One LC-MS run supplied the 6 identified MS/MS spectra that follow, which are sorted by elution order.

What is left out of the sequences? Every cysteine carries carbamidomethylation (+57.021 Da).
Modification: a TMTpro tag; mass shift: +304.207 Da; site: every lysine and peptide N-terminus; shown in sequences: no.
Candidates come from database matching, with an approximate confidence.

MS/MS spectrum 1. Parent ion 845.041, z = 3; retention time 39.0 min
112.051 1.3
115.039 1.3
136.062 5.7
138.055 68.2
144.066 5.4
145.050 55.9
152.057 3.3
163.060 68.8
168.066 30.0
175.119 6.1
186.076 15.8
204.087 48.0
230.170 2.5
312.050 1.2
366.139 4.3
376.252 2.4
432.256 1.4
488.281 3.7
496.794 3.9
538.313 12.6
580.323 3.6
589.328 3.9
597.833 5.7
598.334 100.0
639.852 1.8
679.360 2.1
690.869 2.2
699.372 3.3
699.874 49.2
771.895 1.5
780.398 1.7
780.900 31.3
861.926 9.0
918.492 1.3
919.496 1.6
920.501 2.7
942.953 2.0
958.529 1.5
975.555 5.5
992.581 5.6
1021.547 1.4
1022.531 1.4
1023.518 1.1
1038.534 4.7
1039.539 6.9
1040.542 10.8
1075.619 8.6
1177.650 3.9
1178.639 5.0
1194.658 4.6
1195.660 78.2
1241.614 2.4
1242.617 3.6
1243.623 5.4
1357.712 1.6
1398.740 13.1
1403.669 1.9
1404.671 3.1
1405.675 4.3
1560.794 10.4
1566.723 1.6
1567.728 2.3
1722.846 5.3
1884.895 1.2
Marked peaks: oxonium HexNAc fragment = 138.06; oxonium HexNAc fragment = 144.07; oxonium HexNAc-2H2O = 168.07; y1 = 175.12; oxonium HexNAc-H2O = 186.08; oxonium HexNAc = 204.09; oxonium HexHexNAc = 366.14; b1 = 376.25; y4 = 432.26; Y0(2+) = 496.79; Y1(2+) = 598.33; Y2(2+) = 699.87; Y3(2+) = 780.90; Y4(2+) = 861.93; Y5(2+) = 942.95; Y0 = 992.58; Y1 = 1195.66; Y2 = 1398.74; Y3 = 1560.79; Y4 = 1722.85; Y5 = 1884.90
First choice: AAN(+1540.53)GSLR, 90%
Elemental formula: C93[13C]7H170N14[15N]2O58
Calculated monoisotopic mass: 2532.1020 Da

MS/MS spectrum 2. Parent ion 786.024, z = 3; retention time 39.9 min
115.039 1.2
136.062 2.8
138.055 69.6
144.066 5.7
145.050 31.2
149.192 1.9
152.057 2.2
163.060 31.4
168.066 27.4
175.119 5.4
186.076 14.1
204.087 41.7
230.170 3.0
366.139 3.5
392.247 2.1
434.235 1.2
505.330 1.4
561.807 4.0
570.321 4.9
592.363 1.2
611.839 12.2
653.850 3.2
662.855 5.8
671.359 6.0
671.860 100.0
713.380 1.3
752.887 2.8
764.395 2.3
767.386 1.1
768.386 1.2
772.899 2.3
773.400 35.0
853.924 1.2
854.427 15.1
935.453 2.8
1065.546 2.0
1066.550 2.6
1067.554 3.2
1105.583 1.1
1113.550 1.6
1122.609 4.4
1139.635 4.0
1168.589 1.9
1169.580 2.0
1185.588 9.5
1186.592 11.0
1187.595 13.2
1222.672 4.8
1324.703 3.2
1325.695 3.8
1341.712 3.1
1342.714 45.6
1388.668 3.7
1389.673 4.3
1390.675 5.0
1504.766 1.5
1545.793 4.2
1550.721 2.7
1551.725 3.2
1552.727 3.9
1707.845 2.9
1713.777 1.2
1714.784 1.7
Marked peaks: oxonium HexNAc fragment = 138.06; oxonium HexNAc fragment = 144.07; oxonium HexNAc-2H2O = 168.07; y1 = 175.12; oxonium HexNAc-H2O = 186.08; oxonium HexNAc = 204.09; oxonium HexHexNAc = 366.14; b1 = 392.25; y4 = 434.24; b2 = 505.33; Y0(2+) = 570.32; b3 = 592.36; Y1(2+) = 671.86; Y2(2+) = 773.40; Y3(2+) = 854.43; Y4(2+) = 935.45; Y0 = 1139.64; Y1 = 1342.71; Y2 = 1545.79; Y3 = 1707.85
First choice: SLSN(+1216.42)STAR, 90%
Elemental formula: C86[13C]7H159N15[15N]2O52
Calculated monoisotopic mass: 2355.0496 Da

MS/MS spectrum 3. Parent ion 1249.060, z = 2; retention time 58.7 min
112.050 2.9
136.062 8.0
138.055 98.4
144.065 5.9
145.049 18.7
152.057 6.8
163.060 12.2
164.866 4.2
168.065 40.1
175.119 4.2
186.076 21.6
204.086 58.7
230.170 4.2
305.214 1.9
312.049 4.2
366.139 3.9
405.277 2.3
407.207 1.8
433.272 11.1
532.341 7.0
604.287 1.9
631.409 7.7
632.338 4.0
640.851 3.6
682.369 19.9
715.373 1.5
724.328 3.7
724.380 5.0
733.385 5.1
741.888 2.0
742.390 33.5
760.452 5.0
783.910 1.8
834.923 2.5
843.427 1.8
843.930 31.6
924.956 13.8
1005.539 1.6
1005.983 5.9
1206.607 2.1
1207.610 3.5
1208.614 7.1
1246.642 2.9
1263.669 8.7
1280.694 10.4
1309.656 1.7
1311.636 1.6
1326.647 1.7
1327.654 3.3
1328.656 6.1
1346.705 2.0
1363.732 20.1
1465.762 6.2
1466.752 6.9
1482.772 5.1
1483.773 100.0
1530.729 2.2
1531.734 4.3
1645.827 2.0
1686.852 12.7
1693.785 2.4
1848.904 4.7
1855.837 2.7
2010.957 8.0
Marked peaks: oxonium HexNAc fragment = 138.06; oxonium HexNAc fragment = 144.07; oxonium HexNAc-2H2O = 168.07; y1 = 175.12; oxonium HexNAc-H2O = 186.08; oxonium HexNAc = 204.09; whole tag = 305.21; oxonium HexHexNAc = 366.14; a1 = 405.28; y3 = 407.21; b1 = 433.27; b2 = 532.34; b3 = 631.41; Y0(2+) = 640.85; Y1(2+) = 742.39; b4 = 760.45; Y2(2+) = 843.93; Y3(2+) = 924.96; b6 = 1005.54; Y4(2+) = 1005.98; Y0 = 1280.69; Y1 = 1483.77; Y2 = 1686.85; Y3 = 1848.90; Y4 = 2010.96
First choice: QVVEN(+1216.42)MTR, 90%
Elemental formula: C93[13C]7H170N16[15N]2O52S
Calculated monoisotopic mass: 2496.1108 Da

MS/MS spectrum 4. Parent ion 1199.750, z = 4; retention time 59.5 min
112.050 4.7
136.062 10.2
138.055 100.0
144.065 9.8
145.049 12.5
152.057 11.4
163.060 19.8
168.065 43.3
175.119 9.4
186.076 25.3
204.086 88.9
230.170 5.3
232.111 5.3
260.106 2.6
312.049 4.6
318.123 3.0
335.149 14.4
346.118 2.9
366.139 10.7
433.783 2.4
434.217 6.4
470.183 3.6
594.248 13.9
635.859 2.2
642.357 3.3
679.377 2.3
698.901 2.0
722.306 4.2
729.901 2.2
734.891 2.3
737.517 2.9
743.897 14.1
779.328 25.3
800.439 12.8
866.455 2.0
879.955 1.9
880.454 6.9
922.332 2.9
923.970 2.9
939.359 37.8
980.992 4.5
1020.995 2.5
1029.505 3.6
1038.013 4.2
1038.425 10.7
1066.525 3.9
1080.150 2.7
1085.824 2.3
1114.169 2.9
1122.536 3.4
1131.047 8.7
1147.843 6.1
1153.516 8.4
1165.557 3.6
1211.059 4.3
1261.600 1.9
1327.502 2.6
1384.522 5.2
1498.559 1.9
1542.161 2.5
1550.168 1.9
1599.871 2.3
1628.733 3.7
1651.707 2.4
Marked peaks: oxonium HexNAc fragment = 138.06; oxonium HexNAc fragment = 144.07; oxonium HexNAc-2H2O = 168.07; y1 = 175.12; oxonium HexNAc-H2O = 186.08; oxonium HexNAc = 204.09; CV-CO internal = 232.11; CV internal = 260.11; y2-NH3 = 318.12; y2 = 335.15; CGQ internal = 346.12; oxonium HexHexNAc = 366.14; b2(2+) = 433.78; y3 = 434.22; y7(2+) = 470.18; y4 = 594.25; b6(2+) = 642.36; b7(2+) = 698.90; y5 = 722.31; b1 = 737.52; y6 = 779.33; y7-NH3 = 922.33; y7 = 939.36; b13-NH3(2+) = 1021.00; b13(2+) = 1029.51; y8 = 1038.43; Y0(3+) = 1085.82; Y1(3+) = 1153.52; y10 = 1327.50; y11 = 1384.52; y12 = 1498.56
First choice: KEN(+1540.53)SSEICSNNGECVCGQCVCR, 90%
Elemental formula: C172[13C]14H309N39[15N]4O92S5
Calculated monoisotopic mass: 4794.9777 Da

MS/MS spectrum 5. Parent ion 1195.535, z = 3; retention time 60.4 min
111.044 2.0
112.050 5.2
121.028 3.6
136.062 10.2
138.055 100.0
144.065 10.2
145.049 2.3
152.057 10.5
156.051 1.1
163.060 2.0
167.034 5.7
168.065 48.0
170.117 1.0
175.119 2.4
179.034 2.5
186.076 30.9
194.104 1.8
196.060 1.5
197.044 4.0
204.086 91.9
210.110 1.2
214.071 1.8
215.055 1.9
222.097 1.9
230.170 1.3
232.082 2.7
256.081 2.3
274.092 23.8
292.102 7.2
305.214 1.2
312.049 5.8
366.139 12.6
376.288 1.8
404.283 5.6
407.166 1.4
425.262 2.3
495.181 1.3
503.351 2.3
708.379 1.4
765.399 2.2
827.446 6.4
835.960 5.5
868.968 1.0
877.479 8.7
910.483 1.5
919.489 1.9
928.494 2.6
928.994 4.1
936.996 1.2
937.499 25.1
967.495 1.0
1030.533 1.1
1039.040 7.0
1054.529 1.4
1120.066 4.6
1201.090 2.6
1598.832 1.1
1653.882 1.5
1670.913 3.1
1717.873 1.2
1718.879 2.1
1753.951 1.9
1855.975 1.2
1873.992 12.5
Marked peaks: oxonium HexNAc fragment = 138.06; oxonium HexNAc fragment = 144.07; oxonium HexNAc-2H2O = 168.07; y1 = 175.12; oxonium HexNAc-H2O = 186.08; oxonium HexNAc = 204.09; oxonium NeuAc-H2O = 274.09; oxonium NeuAc = 292.10; whole tag = 305.21; oxonium HexHexNAc = 366.14; a1 = 376.29; b1 = 404.28; y3 = 425.26; b2 = 503.35; y6 = 708.38; y7 = 765.40; Y0(2+) = 835.96; Y1(2+) = 937.50; y9 = 967.50; Y2(2+) = 1039.04; y10 = 1054.53; Y3(2+) = 1120.07; Y4(2+) = 1201.09; Y0 = 1670.91; Y1 = 1873.99
First choice: VVN(+1913.68)STTGPGEHLR, 90%
Elemental formula: C138[13C]7H239N25[15N]2O76
Calculated monoisotopic mass: 3583.5843 Da

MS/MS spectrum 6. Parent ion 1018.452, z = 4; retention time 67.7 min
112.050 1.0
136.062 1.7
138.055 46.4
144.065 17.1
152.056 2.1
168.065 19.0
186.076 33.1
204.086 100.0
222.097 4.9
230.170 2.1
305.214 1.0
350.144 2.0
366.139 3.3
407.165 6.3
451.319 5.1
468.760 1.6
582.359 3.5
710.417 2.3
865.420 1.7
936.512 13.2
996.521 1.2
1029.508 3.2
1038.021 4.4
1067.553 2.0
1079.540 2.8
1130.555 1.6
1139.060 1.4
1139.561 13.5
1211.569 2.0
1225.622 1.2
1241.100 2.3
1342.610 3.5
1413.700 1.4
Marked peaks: oxonium HexNAc fragment = 138.06; oxonium HexNAc fragment = 144.07; oxonium HexNAc-2H2O = 168.07; oxonium HexNAc-H2O = 186.08; oxonium HexNAc = 204.09; whole tag = 305.21; oxonium HexHexNAc = 366.14; y1 = 451.32; y5(2+) = 468.76; y2 = 582.36; y3 = 710.42; y5 = 936.51; Y0(2+) = 1038.02; y6 = 1067.55; Y1(2+) = 1139.56; y8 = 1225.62; Y2(2+) = 1241.10; y10 = 1413.70
First choice: GANDSTSAMPEQMK with an N-glycan of about 1996 Da, composition not settled, 90%

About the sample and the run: Species: Homo sapiens. The study asks how a gain-of-function mutation in the ubiquitin ligase adaptor KLHL24 causes heart failure. It compares patient-derived induced pluripotent stem cell cardiomyocytes carrying the mutation with gene-repaired isogenic controls by TMT proteomics, and patient left ventricle tissue with control tissue by label-free proteomics. Cleavage enzyme: trypsin. Instrument used: Orbitrap Exploris 480. Fragmentation used: HCD.